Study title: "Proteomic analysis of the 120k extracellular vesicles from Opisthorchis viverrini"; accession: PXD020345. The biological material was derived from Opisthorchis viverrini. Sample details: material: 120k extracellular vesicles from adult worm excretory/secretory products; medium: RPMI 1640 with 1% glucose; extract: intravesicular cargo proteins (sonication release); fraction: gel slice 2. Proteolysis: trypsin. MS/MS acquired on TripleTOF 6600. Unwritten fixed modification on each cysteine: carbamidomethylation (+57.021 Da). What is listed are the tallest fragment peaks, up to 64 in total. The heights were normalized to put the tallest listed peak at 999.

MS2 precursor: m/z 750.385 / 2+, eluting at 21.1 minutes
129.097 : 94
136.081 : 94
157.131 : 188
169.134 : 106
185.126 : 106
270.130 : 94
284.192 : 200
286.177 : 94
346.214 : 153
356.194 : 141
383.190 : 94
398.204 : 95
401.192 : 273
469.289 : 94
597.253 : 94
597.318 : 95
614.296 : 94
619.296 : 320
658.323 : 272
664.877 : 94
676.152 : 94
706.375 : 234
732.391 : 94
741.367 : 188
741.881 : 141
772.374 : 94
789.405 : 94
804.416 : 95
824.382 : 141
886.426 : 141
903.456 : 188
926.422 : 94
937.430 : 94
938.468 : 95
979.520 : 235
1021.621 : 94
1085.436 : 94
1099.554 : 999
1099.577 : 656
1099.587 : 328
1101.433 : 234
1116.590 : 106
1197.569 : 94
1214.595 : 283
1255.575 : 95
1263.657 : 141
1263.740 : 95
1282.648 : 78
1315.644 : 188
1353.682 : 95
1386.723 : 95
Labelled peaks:
346.21 → y3 +QAK
619.30 → y6 +TGD
732.39 → y7 +L
789.41 → y8 +G
903.46 → y9 +N
1099.58 → y11 +PV
1214.60 → y12 +D
1315.64 → y13 +T
658.32 → y13++
1386.72 → y14 +A
185.13 → b2 +LA
286.18 → b3 +T
401.19 → b4 +D
597.32 → b6 +PV
1282.65 → b13
1353.68 → b14 +A
772.37 → y8-NH3
886.43 → y9-NH3
1197.57 → y12-NH3
383.19 → b4-H2O
157.13 → a2
741.37 → precursor-H2O++
741.88 → precursor-NH3++
Plausible peptides:
1. LATDPVNGLTGDQAK, 99%
Modified residues: none | Calculated mass: 1498.7627 Da | Explained intensity: 47% | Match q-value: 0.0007 | Measured neutral mass: 1498.755 Da | Order not fixed by the main ion series: P5-V6, T10-D12